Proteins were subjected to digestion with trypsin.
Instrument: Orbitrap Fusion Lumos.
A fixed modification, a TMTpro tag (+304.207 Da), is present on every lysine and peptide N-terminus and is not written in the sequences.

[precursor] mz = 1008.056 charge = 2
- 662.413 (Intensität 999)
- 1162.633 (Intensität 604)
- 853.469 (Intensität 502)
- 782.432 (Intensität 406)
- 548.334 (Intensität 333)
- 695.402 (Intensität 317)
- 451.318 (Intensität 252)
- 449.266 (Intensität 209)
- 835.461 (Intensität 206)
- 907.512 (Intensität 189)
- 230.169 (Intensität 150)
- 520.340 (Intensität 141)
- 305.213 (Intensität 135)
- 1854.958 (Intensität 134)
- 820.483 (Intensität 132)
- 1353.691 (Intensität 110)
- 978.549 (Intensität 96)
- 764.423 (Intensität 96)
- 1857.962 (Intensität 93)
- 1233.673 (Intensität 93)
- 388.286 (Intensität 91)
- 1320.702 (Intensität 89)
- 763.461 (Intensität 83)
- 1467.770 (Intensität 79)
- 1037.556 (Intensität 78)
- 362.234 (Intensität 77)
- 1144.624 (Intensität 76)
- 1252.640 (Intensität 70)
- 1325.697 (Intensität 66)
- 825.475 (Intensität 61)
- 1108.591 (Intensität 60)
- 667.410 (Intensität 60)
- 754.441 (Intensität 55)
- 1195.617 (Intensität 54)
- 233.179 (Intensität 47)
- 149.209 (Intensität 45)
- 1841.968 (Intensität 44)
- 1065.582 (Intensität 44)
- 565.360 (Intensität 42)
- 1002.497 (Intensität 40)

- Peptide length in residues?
  Peptide length = 15 residues.

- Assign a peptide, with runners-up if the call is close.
  1. GSVFSAPSASGTPNK (99%)

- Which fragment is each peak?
  662.413: y3, 1162.633: y9, 853.469: b6, 782.432: b5, 548.334: b3, 695.402: b4, 451.318: y1, 449.266: b2, 835.461: b6-H2O, 907.512: y6, 520.340: a3, 305.213: tag ion, 820.483: y5, 1353.691: b12, 978.549: y7, 764.423: b5-H2O, 1233.673: y10, 1320.702: y11, 763.461: y4, 1467.770: y12, 1037.556: b8, 362.234: b1, 1144.624: y9-H2O, 1252.640: b11, 1325.697: a12, 825.475: a6, 1108.591: b9, 667.410: a4, 754.441: a5, 1195.617: b10, 1065.582: y8, 565.360: y2

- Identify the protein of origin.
  Caldesmon 1 (Cald1, E9QA15), residues 694 to 708.

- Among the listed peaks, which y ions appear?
  y1, y2, y3, y4, y5, y6, y7, y8, y9, y10, y11 and y12.